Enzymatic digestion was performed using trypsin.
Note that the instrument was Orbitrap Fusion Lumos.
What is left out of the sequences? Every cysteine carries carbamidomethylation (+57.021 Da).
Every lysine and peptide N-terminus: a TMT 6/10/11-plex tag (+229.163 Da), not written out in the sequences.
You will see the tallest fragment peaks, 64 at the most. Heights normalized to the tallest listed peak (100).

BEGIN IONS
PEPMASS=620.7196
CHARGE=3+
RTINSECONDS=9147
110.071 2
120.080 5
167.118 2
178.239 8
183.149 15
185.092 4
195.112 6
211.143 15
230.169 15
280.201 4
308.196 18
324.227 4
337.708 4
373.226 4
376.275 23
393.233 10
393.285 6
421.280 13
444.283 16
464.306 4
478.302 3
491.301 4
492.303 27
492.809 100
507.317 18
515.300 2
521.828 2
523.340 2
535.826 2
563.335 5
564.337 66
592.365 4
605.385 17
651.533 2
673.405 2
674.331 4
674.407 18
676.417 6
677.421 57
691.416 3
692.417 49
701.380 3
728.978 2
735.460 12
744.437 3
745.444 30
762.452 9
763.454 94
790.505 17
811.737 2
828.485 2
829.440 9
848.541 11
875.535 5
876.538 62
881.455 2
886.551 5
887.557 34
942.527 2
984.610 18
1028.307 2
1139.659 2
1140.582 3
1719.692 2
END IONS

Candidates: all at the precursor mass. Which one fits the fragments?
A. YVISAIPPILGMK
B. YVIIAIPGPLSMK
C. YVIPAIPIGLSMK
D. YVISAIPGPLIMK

Selected: A, YVISAIPPILGMK. Per candidate, the matched b and y ions number 15 for A, 5 for B, 6 for C and 12 for D.

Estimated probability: 0.99
Annotated peaks: 376.275 [y_1], 507.317 [y_2], 564.337 [y_3], 677.421 [y_4], 790.505 [y_5], 887.557 [y_6], 444.283 [y_6++], 984.610 [y_7], 492.809 [y_7++], 393.233 [b_1], 492.303 [b_2], 605.385 [b_3], 692.417 [b_4], 763.454 [b_5], 876.538 [b_6], 676.417 [y_11-NH3++], 674.407 [b_4-H2O], 745.444 [b_5-H2O], 464.306 [a_2], 735.460 [a_5], 848.541 [a_6], 167.118 [internal-PP-CO], 183.149 [internal-IP-CO], 195.112 [internal-PP], 211.143 [internal-IP], 308.196 [internal-IPP], 324.227 [internal-PIL], 421.280 [internal-IPPI], 478.302 [internal-PPILG], 230.169 [intact tag]